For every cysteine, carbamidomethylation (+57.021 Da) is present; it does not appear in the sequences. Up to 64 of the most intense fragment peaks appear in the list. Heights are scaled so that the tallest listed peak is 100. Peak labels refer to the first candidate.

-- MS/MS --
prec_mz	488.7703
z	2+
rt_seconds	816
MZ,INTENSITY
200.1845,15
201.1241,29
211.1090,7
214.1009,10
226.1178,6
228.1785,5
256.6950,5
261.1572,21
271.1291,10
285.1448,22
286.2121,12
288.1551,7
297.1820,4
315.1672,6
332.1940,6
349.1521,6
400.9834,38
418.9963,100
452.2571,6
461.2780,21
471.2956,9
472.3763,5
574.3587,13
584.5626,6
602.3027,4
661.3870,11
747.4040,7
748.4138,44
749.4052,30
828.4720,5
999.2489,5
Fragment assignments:
y2+ +NK 261.1572
y3+ +K[+72.0211] 461.2780
y4+ +L 574.3587
y5+ +S 661.3870
y6+ +S 748.4138
b2-H2O+ 211.1090
a2+ 201.1241
a3+ 288.1551
Sequence: EVSSLK[+72.0211]NK, 0.75

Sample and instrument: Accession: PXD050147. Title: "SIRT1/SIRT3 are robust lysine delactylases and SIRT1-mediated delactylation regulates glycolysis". Source organism: Homo sapiens. Recorded for this sample: strain: HepG2; material: cells; health: hepatoblastoma; genotype: wild type; extract: lysine lactylation peptide enrichment (pan anti-Kla). Proteins were proteolysed with trypsin. Instrument = Q Exactive HF; fragmentation = HCD.